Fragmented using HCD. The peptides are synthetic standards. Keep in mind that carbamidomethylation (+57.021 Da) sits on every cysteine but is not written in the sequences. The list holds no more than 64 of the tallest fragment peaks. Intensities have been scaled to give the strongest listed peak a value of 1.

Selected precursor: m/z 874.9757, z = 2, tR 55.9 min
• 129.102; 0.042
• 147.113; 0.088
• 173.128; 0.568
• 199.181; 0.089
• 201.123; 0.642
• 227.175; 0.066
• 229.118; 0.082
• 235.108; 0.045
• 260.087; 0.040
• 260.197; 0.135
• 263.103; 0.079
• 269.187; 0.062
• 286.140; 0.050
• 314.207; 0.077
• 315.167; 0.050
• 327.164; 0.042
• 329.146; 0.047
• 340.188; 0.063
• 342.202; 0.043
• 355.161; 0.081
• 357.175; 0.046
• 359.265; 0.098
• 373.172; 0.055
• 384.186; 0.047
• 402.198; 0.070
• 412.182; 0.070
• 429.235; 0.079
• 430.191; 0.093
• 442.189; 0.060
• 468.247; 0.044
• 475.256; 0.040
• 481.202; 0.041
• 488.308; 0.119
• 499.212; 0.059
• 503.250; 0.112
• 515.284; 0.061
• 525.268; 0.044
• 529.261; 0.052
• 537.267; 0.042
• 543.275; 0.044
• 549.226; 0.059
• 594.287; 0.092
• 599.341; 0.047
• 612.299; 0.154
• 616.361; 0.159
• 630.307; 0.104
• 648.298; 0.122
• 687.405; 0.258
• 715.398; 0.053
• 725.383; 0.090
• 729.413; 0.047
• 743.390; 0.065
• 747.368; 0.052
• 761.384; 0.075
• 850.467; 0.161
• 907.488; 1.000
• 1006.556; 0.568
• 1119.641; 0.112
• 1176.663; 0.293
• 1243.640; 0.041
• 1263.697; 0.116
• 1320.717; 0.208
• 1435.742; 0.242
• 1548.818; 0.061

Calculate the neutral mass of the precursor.
In daltons, 1747.937, from (m/z − 1.00728) × 2.

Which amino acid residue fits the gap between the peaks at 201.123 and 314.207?
Observed difference: 113.084. Matching residue: leucine or isoleucine (L/I). Residue mass: 113.084.

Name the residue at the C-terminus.
K, that is, lysine.

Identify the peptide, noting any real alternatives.
SLLDGSGLVGYAQEVLK, probability 0.99

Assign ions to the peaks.
129.102 y1-H2O
147.113 y1
173.128 a2
199.181 internal-LL-CO
201.123 b2
227.175 internal-LL
229.118 internal-LD
235.108 internal-YA
260.087 internal-DGS
260.197 y2
286.140 internal-LDG
314.207 b3
315.167 internal-GSGL
329.146 internal-AQE
342.202 internal-LLD
357.175 internal-QEV
359.265 y3
373.172 internal-LDGS
429.235 b4
468.247 b5-H2O
488.308 y4
599.341 y5-NH3
612.299 b7-H2O
616.361 y5
630.307 b7
687.405 y6
715.398 a8
725.383 b8-H2O
743.390 b8
850.467 y7
907.488 y8
1006.556 y9
1119.641 y10
1176.663 y11
1243.640 b13-H2O
1263.697 y12
1320.717 y13
1435.742 y14
1548.818 y15